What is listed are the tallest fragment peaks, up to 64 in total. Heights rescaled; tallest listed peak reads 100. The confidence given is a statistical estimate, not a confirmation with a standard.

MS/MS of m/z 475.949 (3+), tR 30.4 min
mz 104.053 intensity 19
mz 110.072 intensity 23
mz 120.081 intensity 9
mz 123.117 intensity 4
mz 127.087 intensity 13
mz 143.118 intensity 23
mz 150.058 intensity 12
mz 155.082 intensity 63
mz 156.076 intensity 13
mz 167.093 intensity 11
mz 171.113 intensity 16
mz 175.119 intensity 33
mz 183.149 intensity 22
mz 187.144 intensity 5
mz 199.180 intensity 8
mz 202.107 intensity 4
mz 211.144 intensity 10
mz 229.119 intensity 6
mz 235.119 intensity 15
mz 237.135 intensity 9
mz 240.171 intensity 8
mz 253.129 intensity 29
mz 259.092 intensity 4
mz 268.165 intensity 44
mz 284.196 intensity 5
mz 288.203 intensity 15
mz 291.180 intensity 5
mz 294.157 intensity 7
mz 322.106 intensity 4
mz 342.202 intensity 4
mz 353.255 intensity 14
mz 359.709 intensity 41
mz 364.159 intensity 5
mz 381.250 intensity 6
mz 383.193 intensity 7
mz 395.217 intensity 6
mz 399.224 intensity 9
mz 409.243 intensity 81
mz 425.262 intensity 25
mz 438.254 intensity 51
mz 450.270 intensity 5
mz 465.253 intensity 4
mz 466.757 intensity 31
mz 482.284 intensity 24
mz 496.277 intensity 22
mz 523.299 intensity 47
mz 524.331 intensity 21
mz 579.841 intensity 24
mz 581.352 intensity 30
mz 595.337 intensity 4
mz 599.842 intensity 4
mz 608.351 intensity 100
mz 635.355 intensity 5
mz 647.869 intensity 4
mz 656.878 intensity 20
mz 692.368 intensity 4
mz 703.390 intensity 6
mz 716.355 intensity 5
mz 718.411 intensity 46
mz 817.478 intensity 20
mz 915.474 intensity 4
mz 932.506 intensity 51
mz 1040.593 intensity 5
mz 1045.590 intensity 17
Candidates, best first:
#1 LPGLIDVHVH(+57.02)LR, leaning
#2 LPGLIDVH(+57.02)VHLR, doubtful
The site of the modification is ambiguous.
Fragment ions (best match):
mz 104.053 intensity 19 (?)
mz 110.072 intensity 23 (H immonium)
mz 120.081 intensity 9 (?)
mz 123.117 intensity 4 (?)
mz 127.087 intensity 13 (int(PG-CO))
mz 143.118 intensity 23 (int(GL-CO))
mz 150.058 intensity 12 (?)
mz 155.082 intensity 63 (int(PG))
mz 156.076 intensity 13 (?)
mz 167.093 intensity 11 (?)
mz 171.113 intensity 16 (int(GL))
mz 175.119 intensity 33 (y1)
mz 183.149 intensity 22 (a2)
mz 187.144 intensity 5 (?)
mz 199.180 intensity 8 (?)
mz 202.107 intensity 4 (?)
mz 211.144 intensity 10 (b2)
mz 229.119 intensity 6 (int(ID))
mz 235.119 intensity 15 (?)
mz 237.135 intensity 9 (int(VH))
mz 240.171 intensity 8 (a3)
mz 253.129 intensity 29 (?)
mz 259.092 intensity 4 (?)
mz 268.165 intensity 44 (b3)
mz 284.196 intensity 5 (int(GLI))
mz 288.203 intensity 15 (y2)
mz 291.180 intensity 5 (y4^2)
mz 294.157 intensity 7 (int(VH(+57.02)))
mz 322.106 intensity 4 (?)
mz 342.202 intensity 4 (int(LID))
mz 353.255 intensity 14 (a4)
mz 359.709 intensity 41 (y5^2)
mz 364.159 intensity 5 (?)
mz 381.250 intensity 6 (b4)
mz 383.193 intensity 7 (?)
mz 395.217 intensity 6 (?)
mz 399.224 intensity 9 (int(GLID))
mz 409.243 intensity 81 (y6^2)
mz 425.262 intensity 25 (?)
mz 438.254 intensity 51 (y11^3)
mz 450.270 intensity 5 (?)
mz 465.253 intensity 4 (y3-NH3)
mz 466.757 intensity 31 (y7^2)
mz 482.284 intensity 24 (y3)
mz 496.277 intensity 22 (int(PGLID))
mz 523.299 intensity 47 (y8^2)
mz 524.331 intensity 21 (?)
mz 579.841 intensity 24 (y9^2)
mz 581.352 intensity 30 (y4)
mz 595.337 intensity 4 (?)
mz 599.842 intensity 4 (y10-NH3^2)
mz 608.351 intensity 100 (y10^2)
mz 635.355 intensity 5 (?)
mz 647.869 intensity 4 (y11-H2O^2)
mz 656.878 intensity 20 (y11^2)
mz 692.368 intensity 4 (?)
mz 703.390 intensity 6 (?)
mz 716.355 intensity 5 (?)
mz 718.411 intensity 46 (y5)
mz 817.478 intensity 20 (y6)
mz 915.474 intensity 4 (y7-NH3)
mz 932.506 intensity 51 (y7)
mz 1040.593 intensity 5 (?)
mz 1045.590 intensity 17 (y8)

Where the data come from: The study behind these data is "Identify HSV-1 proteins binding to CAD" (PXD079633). Sample origin: Homo sapiens. Anti-Flag or IgG agarose pull-down from HSV-1-infected HEK293T expressing Flag-CAD; on-bead DTT/IAA reduction-alkylation, trypsin digestion, C18 desalting; C18 PepMap nanoLC, Q Exactive positive mode, top-14 DDA; Proteome Discoverer SEQUEST with Minora label-free quantification. Sample conditions: strain: HEK293T; material: cell lysate; genotype: overexpression of Flag-tagged CAD; treatment: HSV-1 infection. The peptides result from digestion with trypsin. Spectra from Q Exactive, fragmentation method HCD.